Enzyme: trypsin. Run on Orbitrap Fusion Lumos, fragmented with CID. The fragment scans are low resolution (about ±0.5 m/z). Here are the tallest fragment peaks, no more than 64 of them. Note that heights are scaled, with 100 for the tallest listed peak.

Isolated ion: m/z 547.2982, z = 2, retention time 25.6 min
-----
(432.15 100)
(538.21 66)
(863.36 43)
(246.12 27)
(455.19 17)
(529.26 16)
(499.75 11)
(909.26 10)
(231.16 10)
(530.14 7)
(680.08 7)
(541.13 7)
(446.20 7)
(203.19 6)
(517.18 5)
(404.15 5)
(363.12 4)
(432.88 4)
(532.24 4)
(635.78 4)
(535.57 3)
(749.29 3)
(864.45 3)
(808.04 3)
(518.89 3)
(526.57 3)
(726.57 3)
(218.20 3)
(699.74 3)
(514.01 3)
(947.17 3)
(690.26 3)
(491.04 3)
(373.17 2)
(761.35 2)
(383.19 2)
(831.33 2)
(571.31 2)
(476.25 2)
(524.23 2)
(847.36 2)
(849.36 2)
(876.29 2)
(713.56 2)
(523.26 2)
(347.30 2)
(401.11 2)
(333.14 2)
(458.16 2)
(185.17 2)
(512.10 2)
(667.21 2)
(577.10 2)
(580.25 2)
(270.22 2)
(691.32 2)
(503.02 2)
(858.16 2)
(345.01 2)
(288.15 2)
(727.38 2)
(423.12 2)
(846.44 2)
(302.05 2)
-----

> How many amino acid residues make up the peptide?
The peptide has 10 residues.

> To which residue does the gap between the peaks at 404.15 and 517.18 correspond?
The spacing comes out at 113.03. That corresponds to leucine or isoleucine (L/I), residue mass 113.08.

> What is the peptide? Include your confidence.
LATQYLADAK (99%)

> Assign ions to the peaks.
538.21 is prec-H2O^2+; 455.19 is y(8)^2+; 909.26 is y(8); 680.08 is y(6); 517.18 is y(5); 404.15 is y(4); 947.17 is b(9); 690.26 is b(6); 761.35 is b(7); 876.29 is b(8)

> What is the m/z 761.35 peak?
The ion at m/z 761.35 is b(7), corresponding to the first 7 residues (LATQYLA), charge 1+.